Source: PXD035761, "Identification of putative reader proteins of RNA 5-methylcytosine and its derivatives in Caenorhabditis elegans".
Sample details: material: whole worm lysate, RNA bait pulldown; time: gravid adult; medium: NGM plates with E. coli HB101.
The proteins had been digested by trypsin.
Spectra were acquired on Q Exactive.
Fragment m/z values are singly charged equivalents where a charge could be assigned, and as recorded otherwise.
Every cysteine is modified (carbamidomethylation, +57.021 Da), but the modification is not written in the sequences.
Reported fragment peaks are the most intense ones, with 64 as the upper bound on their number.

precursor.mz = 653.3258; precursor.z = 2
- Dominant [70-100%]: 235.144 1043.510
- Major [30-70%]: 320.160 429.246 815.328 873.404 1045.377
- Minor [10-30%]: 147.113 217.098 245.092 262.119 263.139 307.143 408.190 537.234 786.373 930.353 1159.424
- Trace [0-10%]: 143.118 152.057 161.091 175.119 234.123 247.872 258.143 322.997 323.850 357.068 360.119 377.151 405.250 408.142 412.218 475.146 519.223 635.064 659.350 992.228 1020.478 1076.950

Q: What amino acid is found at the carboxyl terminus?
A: K = lysine.

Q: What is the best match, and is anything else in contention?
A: YVGLSGGNEPANK, high

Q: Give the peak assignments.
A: y1 at 147.113 | a2 at 235.144 | int GLS at 258.143 | b2 at 263.139 | b3 at 320.160 | y4-NH3 at 412.218 | y4 at 429.246 | y8 at 786.373 | y9 at 873.404 | y11 at 1043.510

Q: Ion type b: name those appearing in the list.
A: b2 and b3.

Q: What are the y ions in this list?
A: y1, y4, y8, y9 and y11.